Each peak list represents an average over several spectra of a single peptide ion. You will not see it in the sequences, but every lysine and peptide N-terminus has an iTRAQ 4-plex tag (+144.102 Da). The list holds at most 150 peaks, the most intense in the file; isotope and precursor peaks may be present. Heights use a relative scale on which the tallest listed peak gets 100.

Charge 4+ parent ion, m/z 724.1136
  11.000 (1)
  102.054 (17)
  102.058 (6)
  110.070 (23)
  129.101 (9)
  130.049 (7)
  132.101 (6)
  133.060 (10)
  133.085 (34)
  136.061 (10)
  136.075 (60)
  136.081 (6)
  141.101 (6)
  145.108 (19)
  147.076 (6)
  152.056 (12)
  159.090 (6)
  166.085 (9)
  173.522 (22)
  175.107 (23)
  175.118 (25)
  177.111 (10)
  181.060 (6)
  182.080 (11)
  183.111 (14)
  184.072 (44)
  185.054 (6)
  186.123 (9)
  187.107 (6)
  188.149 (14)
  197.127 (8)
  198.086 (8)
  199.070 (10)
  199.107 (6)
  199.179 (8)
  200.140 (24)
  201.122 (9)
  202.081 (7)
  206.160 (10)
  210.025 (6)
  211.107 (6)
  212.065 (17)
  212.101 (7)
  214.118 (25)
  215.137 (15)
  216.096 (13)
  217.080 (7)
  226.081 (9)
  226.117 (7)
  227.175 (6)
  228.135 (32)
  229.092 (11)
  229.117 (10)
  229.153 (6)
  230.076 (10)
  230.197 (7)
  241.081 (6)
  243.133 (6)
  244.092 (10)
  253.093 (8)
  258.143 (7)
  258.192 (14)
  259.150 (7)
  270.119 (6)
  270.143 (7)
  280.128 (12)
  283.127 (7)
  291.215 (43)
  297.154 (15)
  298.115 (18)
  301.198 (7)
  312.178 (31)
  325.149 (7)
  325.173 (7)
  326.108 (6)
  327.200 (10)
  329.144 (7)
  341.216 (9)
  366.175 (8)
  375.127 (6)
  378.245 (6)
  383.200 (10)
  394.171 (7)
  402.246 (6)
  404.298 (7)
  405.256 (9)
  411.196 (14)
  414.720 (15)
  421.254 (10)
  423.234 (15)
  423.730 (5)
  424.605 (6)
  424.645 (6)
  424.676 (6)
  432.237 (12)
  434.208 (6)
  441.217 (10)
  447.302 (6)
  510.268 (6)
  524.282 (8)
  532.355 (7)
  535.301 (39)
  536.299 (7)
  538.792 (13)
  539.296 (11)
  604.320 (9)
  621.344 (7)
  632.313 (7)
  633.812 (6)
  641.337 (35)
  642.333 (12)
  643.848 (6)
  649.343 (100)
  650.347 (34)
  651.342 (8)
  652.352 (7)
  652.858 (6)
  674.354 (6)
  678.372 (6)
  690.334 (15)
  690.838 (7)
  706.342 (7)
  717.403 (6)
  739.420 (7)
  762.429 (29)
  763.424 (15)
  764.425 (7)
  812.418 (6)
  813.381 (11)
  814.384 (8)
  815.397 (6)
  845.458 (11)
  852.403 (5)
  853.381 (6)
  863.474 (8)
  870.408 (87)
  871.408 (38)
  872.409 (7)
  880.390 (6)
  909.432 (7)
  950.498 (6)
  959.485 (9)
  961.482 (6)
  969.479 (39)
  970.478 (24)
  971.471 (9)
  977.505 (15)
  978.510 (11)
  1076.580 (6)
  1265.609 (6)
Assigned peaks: [(175.12, "y1"), (312.18, "y2"), (441.22, "y3"), (641.34, "y5"), (813.38, "y7"), (870.41, "y8"), (969.48, "y9"), (852.40, "y15²⁺"), (909.43, "y16²⁺"), (258.19, "b1"), (421.25, "b2"), (535.30, "b3"), (649.34, "b4"), (762.43, "b5"), (863.47, "b6"), (977.51, "b7"), (1076.58, "b8"), (536.30, "y4-H2O"), (853.38, "y8-NH3"), (1265.61, "y12-H3PO4"), (690.33, "y13-H3PO4²⁺"), (632.31, "b4-NH3"), (845.46, "b6-H2O"), (230.20, "a1"), (621.34, "a4"), (214.12, "int. VGG"), (230.08, "int. GGD"), (327.20, "int. VNL"), (329.14, "int. VGGD"), (341.22, "int. NLI"), (102.05, "immonium E"), (110.07, "immonium H"), (136.08, "immonium Y"), (145.11, "tag ion"), (642.33, "y5 M+1"), (650.35, "b4 M+1"), (651.34, "b4 M+2"), (652.35, "b4 M+3"), (690.84, "y13-H3PO4²⁺ M+1"), (763.42, "b5 M+1"), (764.43, "b5 M+2"), (814.38, "y7 M+1"), (815.40, "y7 M+2"), (871.41, "y8 M+1"), (872.41, "y8 M+2"), (970.48, "y9 M+1"), (971.47, "y9 M+2"), (978.51, "b7 M+1")]
Ranked matches: {"LYNNLTNVNLINS[Phospho]NIVGGDSIEHR": "99%"}
Elemental formula: C118[13C]3H198N36[15N]O43P
Theoretical neutral mass: 2892.4253 Da
Intensity explained: 48%
Bonds covered: 16 of 23

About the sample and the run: Origin (species): Plasmodium falciparum. The fragmentation method was HCD.